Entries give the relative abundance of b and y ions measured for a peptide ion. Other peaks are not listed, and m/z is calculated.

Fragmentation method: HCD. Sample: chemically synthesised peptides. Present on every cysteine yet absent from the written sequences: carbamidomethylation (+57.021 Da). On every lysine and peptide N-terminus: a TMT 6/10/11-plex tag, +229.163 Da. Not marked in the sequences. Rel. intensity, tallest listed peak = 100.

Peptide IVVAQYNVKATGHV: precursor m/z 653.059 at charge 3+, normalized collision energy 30
118.086 9 y1
255.145 47 y2
312.167 38 y3
343.254 26 b1
413.214 25 y4
442.323 20 b2
484.251 36 y5
527.814 14 y8++
541.391 19 b3
609.346 18 y9++
612.428 29 b4
737.463 53 b9++
740.487 46 b5
758.428 15 y12++
772.982 52 b10++
823.506 44 b11++
841.509 19 y6
852.016 100 b12++
903.550 16 b6
920.546 14 b13++

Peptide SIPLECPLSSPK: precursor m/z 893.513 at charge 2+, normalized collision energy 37
317.202 100 b1
376.276 21 y1
430.286 86 b2
473.328 93 y2
509.284 1 y7++
527.339 4 b3
560.361 28 y3
640.423 13 b4
647.393 29 y4
678.873 4 y10++
735.415 1 y11++
760.477 5 y5
769.466 23 b5
857.529 43 y6
929.496 16 b6
1017.560 15 y7
1026.549 1 b7
1139.633 4 b8
1146.603 7 y8
1226.665 3 b9
1259.687 3 y9
1313.697 3 b10
1356.740 26 y10
1469.823 2 y11

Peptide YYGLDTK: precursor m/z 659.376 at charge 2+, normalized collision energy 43
376.276 46 y1
393.234 99 b1
477.323 100 y2
556.297 29 b2
592.350 21 y3
613.318 34 b3
705.434 7 y4
726.402 11 b4
762.456 20 y5
841.429 38 b5
925.519 16 y6
942.477 3 b6

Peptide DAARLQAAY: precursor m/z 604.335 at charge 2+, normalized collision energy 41
182.081 51 y1
253.118 20 y2
322.190 47 b4++
324.155 2 y3
345.197 45 b1
378.732 8 b5++
416.234 45 b2
442.761 41 b6++
478.280 20 b7++
487.271 69 b3
513.798 14 b8++
643.372 4 b4
721.399 4 y6
756.457 16 b5
792.436 10 y7
863.473 100 y8
884.515 4 b6
955.552 2 b7

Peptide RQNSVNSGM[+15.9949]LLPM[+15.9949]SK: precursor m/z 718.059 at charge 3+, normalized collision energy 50
193.639 4 b1++
257.669 2 b2++
314.690 8 b3++
354.202 2 y4++
358.206 36 b4++
376.276 62 y1
386.271 27 b1
407.740 21 b5++
463.308 100 y2
464.762 93 b6++
508.278 52 b7++
514.330 5 b2
536.788 89 b8++
569.314 1 y8++
610.343 12 y3
628.373 11 b3
707.396 5 y4
715.405 15 b4
814.473 16 b5
928.516 16 b6
1015.548 8 b7
1072.570 33 b8
1224.653 2 y9

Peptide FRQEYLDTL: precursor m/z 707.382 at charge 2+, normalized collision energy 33
132.102 3 y1
233.150 8 y2
395.724 9 b4++
477.256 8 b5++
533.340 1 b2
533.798 9 b6++
591.311 100 b7++
641.835 9 b8++
790.441 2 b4
953.504 1 b5
1066.588 2 b6
1181.615 3 b7

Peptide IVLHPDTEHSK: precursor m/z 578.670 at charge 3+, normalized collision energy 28
300.687 23 y3++
343.254 8 b1
346.736 9 b4++
365.208 3 y4++
376.276 12 y1
415.732 18 y5++
442.323 11 b2
452.776 23 b6++
463.308 38 y2
473.246 3 y6++
503.300 6 b7++
521.772 100 y7++
555.407 40 b3
567.821 26 b8++
590.301 5 y8++
600.367 32 y3
636.351 11 b9++
679.867 3 b10++
692.466 38 b4
696.378 3 y10++
729.409 6 y4
830.457 8 y5
904.545 5 b6
945.484 3 y6
1042.537 5 y7
1134.636 3 b8

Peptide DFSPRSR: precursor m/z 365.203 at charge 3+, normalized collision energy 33
175.119 18 y1
258.156 13 y4++
262.151 14 y2
301.672 6 y5++
345.197 77 b1
375.206 100 y6++
416.729 5 b5++
492.266 50 b2
515.305 4 y4
579.298 17 b3
602.337 1 y5

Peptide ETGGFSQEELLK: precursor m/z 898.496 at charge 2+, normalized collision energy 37
359.213 66 b1
376.276 100 y1
460.260 28 b2
489.360 53 y2
517.282 18 b3
574.303 31 b4
602.444 40 y3
721.372 40 b5
731.486 26 y4
808.404 24 b6
860.529 21 y5
936.462 27 b7
988.588 11 y6
1065.505 36 b8
1075.620 25 y7
1194.548 64 b9
1222.688 6 y8
1307.632 37 b10
1336.731 14 y10
1420.716 19 b11
1437.779 19 y11

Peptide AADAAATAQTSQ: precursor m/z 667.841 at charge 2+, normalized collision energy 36
147.076 89 y1
234.108 74 y2
301.207 10 b1
335.156 15 y3
372.244 10 b2
463.215 4 y4
487.271 58 b3
534.252 1 y5
558.308 51 b4
629.346 100 b5
700.383 97 b6
801.430 56 b7
872.468 34 b8
1000.526 23 b9
1101.574 5 b10
1188.606 1 b11

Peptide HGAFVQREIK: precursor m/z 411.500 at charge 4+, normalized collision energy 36
184.118 100 b1++
212.629 43 b2++
248.147 13 b3++
321.682 3 b4++
367.229 17 b1
376.276 34 y1
387.755 8 y4++
424.251 42 b2
426.257 2 y9+++
451.785 50 y5++
489.360 14 y2
495.288 48 b3
501.319 78 y6++
574.853 60 y7++
577.817 2 b8++
610.372 13 y8++
618.402 14 y3
638.882 11 y9++
642.356 14 b4
741.424 2 b5

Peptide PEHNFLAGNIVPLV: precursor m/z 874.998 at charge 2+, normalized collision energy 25
231.170 5 y2
328.223 91 y3
427.292 9 y4
456.266 1 b2
519.782 7 b7++
548.293 6 b8++
593.324 2 b3
605.314 86 b9++
661.856 100 b10++
707.367 2 b4
711.391 45 b11++
711.891 57 y13++
759.917 2 b12++
816.459 4 b13++
854.436 2 b5
967.520 5 b6
1038.557 4 b7
1095.578 1 b8
1209.621 3 b9
1322.705 7 b10
1421.774 36 b11
1422.774 41 y13

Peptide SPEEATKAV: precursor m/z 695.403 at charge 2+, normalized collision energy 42
317.202 100 b1
414.255 2 b2
537.306 1 y8++
543.298 20 b3
546.381 27 y3
601.345 15 b7++
636.864 11 b8++
647.429 26 y4
672.340 33 b4
718.466 26 y5
743.377 20 b5
844.425 13 b6
847.509 16 y6
976.551 8 y7
1073.604 44 y8

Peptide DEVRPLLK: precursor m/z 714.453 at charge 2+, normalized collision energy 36
345.197 21 b1
350.252 3 y4++
376.276 35 y1
428.303 8 y5++
470.277 2 b6++
474.240 22 b2
477.837 59 y6++
489.360 11 y2
526.819 5 b7++
542.358 100 y7++
573.308 10 b3
602.444 3 y3
699.497 67 y4
729.409 24 b4
855.598 3 y5
939.546 3 b6
954.666 14 y6
1052.630 12 b7
1083.709 9 y7